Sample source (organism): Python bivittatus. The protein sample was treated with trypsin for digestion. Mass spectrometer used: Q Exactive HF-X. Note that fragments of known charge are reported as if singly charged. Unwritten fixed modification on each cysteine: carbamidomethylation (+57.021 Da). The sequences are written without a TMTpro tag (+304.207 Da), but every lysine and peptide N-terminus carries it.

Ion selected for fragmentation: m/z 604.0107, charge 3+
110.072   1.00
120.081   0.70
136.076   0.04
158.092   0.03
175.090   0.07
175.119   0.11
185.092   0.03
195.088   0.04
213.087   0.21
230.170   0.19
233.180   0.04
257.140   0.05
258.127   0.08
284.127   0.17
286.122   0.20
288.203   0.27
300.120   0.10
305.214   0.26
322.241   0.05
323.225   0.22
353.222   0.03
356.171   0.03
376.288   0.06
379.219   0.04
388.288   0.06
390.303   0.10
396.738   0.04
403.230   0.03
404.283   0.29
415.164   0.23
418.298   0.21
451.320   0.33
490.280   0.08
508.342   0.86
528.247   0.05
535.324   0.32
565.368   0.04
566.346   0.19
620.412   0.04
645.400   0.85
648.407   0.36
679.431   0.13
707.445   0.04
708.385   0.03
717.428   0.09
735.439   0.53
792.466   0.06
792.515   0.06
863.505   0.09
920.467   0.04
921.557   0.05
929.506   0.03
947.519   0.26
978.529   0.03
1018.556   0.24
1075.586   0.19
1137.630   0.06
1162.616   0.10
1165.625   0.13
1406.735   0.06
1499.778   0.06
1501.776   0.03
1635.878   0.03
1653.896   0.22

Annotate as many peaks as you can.
110.072 (imm. H); 120.081 (imm. F); 185.092 (int. SP); 195.088 (int. HG); 213.087 (int. PD); 284.127 (int. PDA); 300.120 (int. SPD); 305.214 (cleaved tag); 356.171 (int. AFH); 376.288 (a1); 396.738 (y4 2+); 404.283 (b1); 451.320 (y1); 508.342 (y2); 535.324 (b2); 620.412 (a3); 645.400 (y3); 648.407 (b3); 707.445 (a4); 717.428 (b4-H2O); 735.439 (b4); 792.466 (y4); 863.505 (y5); 929.506 (b6-H2O); 947.519 (b6); 978.529 (y6); 1018.556 (b7); 1075.586 (y7); 1137.630 (a8); 1162.616 (y8); 1165.625 (b8); 1406.735 (y10)

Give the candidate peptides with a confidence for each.
VMLSPDAFHGK - very strong